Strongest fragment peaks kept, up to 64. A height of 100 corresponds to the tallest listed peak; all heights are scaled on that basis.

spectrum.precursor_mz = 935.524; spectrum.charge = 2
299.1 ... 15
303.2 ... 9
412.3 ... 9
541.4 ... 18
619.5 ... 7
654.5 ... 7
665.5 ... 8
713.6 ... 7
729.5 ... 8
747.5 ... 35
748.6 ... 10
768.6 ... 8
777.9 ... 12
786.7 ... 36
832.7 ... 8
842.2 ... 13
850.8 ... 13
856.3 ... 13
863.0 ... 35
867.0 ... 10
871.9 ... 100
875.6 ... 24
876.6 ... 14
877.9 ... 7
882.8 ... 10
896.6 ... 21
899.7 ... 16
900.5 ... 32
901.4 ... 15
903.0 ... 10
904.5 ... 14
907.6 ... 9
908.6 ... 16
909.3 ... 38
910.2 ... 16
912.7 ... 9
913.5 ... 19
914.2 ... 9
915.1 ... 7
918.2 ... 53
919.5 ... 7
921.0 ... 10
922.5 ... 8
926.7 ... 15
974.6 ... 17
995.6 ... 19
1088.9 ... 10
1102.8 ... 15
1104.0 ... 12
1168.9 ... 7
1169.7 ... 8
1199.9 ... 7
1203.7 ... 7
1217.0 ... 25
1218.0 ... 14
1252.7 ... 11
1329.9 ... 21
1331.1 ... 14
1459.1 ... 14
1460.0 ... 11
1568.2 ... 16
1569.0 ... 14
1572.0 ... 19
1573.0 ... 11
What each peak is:
303.2,y2
747.5,y6
875.6,y7
974.6,y8
1102.8,y9
1329.9,y11
665.5,y11++
1572.0,y13
786.7,y13++
850.8,y14++
299.1,b2
412.3,b3
541.4,b4
654.5,b5
768.6,b6
896.6,b7
995.6,b8
863.0,b14++
729.5,y6-H2O
926.7,precursor-H2O++
748.6,y6 isotope
876.6,y7 isotope
1331.1,y11 isotope
1573.0,y13 isotope
Suggested sequence: (cam)-IQLELNQVKSEIDRK [very likely, 90%]
Formula: C80H140N24O27; Theoretical neutral mass: 1869.0320 Da; Explained intensity: 39%; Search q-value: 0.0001; Neutral mass: 1869.033 Da; Order not shown by the fragments: S10-D13

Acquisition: In terms of species, the sample is from Mus musculus. Conditions of this sample: strain: C57BL/6J; material: soleus muscle; treatment: hindlimb unloading. Proteolysis: trypsin. MS used: LTQ Orbitrap Elite. Fragment tolerance: 0.5 m/z.